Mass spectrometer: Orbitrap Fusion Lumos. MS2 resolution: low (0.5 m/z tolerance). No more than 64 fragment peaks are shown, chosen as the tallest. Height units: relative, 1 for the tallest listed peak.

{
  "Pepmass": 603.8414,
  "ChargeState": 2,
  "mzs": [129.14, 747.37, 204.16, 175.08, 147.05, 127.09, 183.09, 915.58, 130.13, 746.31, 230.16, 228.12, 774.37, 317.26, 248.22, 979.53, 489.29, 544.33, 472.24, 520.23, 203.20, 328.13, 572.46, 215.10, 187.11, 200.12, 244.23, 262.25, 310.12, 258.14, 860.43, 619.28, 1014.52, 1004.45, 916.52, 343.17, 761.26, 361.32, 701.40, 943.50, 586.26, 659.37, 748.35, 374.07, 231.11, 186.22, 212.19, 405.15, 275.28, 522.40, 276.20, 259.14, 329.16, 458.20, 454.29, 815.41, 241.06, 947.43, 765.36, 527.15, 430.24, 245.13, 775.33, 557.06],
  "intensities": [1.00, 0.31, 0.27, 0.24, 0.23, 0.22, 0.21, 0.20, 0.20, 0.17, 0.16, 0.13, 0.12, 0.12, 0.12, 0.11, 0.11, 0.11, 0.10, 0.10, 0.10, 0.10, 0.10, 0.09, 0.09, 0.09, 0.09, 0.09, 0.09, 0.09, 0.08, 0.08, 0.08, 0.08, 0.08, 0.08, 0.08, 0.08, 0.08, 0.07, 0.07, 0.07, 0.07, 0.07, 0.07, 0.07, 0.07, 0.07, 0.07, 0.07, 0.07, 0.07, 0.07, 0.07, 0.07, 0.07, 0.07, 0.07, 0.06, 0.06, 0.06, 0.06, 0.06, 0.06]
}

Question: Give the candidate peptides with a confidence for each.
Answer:
#1 KVTLM[Oxidation]EQLTK (0.99)

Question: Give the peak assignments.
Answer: y1-H2O at 129.14 | y1 at 147.05 | a2 at 200.12 | b2 at 228.12 | y2-H2O at 230.16 | y2 at 248.22 | y5(2+) at 310.12 | y3-H2O at 343.17 | y3 at 361.32 | y4-NH3 at 472.24 | y4 at 489.29 | b6-NH3 at 701.40 | y6-H2O at 747.37 | y6 at 765.36 | y7-H2O at 860.43 | y8 at 979.53